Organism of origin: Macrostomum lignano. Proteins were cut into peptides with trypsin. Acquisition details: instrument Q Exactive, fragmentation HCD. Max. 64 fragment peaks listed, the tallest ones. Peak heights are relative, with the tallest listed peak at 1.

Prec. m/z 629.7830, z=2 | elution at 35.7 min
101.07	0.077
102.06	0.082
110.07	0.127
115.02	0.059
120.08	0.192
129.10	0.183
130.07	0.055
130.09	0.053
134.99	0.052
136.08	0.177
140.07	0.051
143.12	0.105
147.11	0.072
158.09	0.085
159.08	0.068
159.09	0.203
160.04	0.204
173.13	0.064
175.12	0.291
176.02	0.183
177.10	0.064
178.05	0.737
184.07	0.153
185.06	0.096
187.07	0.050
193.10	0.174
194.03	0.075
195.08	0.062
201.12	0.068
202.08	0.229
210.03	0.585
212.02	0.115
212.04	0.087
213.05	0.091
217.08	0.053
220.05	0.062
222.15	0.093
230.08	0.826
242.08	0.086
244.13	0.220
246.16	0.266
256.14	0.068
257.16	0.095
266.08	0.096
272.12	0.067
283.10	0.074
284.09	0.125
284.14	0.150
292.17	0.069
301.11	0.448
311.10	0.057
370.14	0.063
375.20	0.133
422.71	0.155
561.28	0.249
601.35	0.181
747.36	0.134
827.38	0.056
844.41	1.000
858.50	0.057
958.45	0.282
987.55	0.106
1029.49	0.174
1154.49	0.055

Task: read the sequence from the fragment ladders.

With a charge of 2+, the precursor at m/z 629.7830 amounts to 1257.551 Da as a neutral molecule.

y series, C-terminal end first, starting from the mass of water plus a proton (19.018):
y1 175.12: +156.10 = R
y2 246.16: +71.04 = A
y3 375.20: +129.04 = E
y4 561.28: +186.08 = W
y5 747.36: +186.08 = W
y6 844.41: +97.05 = P
y7 958.45: +114.04 = N
y8 1029.49: +71.04 = A
Last y ion to MH+: 229.07 = perhaps D + N (order unknown)

b ladder (N-terminus first), start = proton (1.007):
b2 230.08: +229.07 = perhaps D + N (order unknown)
b3 301.11: +71.03 = A

Together the steps give <229.07>ANPWWEAR, with each open stretch written as its mass.

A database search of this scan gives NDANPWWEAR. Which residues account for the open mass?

229.07: ND, 229.070 by calculation
Its calculated mass is 1257.553 Da, and the precursor gives 1257.551.

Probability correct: 0.99
Labelled peaks: E immonium at 102.06 | y1-NH3 at 158.09 | internal-DA-CO at 159.08 | W immonium at 159.09 | y1 at 175.12 | internal-DA at 187.07 | a2 at 202.08 | b2-NH3 at 213.05 | b2 at 230.08 | y2 at 246.16 | internal-PW-CO at 256.14 | b3-H2O at 283.10 | b3-NH3 at 284.09 | internal-PW at 284.14 | b3 at 301.11 | y3 at 375.20 | y6²⁺ at 422.71 | y4 at 561.28 | y5 at 747.36 | y6-NH3 at 827.38 | y6 at 844.41 | y7 at 958.45 | y8 at 1029.49